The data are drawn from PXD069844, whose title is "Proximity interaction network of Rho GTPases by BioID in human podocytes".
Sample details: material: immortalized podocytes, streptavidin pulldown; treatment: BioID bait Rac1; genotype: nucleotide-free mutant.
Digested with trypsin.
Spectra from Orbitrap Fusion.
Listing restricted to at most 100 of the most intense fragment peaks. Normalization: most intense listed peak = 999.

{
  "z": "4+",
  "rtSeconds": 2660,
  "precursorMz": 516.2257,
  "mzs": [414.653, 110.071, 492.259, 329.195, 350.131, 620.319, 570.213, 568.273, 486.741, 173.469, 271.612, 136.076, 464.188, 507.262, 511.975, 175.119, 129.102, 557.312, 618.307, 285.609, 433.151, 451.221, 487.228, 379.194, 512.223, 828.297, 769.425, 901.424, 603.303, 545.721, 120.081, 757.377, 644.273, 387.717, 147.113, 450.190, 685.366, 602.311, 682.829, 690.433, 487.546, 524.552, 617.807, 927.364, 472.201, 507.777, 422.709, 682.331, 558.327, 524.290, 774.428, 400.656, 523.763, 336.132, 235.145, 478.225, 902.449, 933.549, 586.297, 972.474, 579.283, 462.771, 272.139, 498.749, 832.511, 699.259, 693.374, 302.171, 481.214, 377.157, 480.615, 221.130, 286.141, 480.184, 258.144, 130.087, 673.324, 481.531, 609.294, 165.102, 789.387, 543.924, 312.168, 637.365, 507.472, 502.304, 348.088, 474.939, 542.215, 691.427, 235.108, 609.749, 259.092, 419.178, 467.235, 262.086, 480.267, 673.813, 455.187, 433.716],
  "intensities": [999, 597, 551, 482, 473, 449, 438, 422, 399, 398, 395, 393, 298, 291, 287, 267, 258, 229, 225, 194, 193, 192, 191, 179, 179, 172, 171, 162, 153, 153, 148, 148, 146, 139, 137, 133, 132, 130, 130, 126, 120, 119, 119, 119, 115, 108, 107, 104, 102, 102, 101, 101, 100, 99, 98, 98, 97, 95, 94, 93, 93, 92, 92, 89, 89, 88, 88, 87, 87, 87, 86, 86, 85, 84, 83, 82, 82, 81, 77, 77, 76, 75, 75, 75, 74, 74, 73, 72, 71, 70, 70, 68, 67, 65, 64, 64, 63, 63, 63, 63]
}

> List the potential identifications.
RDC(+58.01)HEEVYAGSHQYPGR
Confidence in the match: high

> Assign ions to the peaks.
414.653 [b6²⁺], 110.071 [imm H], 492.259 [y4], 329.195 [y3], 350.131 [b5²⁺], 620.319 [y5], 570.213 [b4], 568.273 [y10²⁺], 486.741 [y9²⁺], 136.076 [imm Y], 464.188 [b7²⁺], 511.975 [prec-NH3⁴⁺], 175.119 [y1], 285.609 [b4²⁺], 433.151 [b3], 451.221 [y8²⁺], 379.194 [y6²⁺], 512.223 [prec-NH3⁴⁺ M+1], 828.297 [b6], 901.424 [y8], 545.721 [b8²⁺], 757.377 [y6], 682.829 [y12²⁺ M+1], 617.807 [y11²⁺], 927.364 [b7], 422.709 [y7²⁺], 682.331 [y12²⁺], 478.225 [y9-NH3²⁺], 972.474 [y9], 272.139 [b2], 699.259 [b5], 673.324 [y12-H2O²⁺], 481.531 [b12³⁺], 609.294 [y11-NH3²⁺], 165.102 [y3²⁺], 543.924 [y14³⁺], 312.168 [y3-NH3], 542.215 [a4], 235.108 [YA internal], 609.749 [b10²⁺], 259.092 [EE internal], 673.813 [y12-NH3²⁺], 455.187 [b7-H2O²⁺]